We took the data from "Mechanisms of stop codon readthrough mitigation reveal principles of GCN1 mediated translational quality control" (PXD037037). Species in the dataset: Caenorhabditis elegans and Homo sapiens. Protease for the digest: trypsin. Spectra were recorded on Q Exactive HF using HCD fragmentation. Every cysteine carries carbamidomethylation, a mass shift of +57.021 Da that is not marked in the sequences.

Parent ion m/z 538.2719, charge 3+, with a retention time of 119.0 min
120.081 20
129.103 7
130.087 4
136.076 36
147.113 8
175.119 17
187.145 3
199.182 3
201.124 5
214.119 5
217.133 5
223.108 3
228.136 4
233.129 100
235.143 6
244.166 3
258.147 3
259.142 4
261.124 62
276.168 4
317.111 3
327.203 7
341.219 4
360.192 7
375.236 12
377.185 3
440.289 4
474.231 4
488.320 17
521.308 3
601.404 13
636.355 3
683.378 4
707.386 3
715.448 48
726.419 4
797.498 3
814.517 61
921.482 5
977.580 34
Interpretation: YSNDLVDVADAFRK
Estimated confidence: 0.90
Chemical formula: C71H109N19O24 | Theoretical neutral mass: 1611.7893 Da | Precursor error: +2.8 ppm | Bonds covered: 4 of 13 | Protein: GDP-fucose protein O-fucosyltransferase 2 (pad-2, Q8WR51) | Taxon: Caenorhabditis elegans | Residues the ladder does not order: Y1-V6, D7-V8, D10-R13
Fragment matches: immonium F = 120.081, y1-H2O = 129.103, y1-NH3 = 130.087, immonium Y = 136.076, y1 = 147.113, y3-NH3++ = 217.133, a2 = 223.108, y5 = 636.355, y6 = 707.386, y8 = 921.482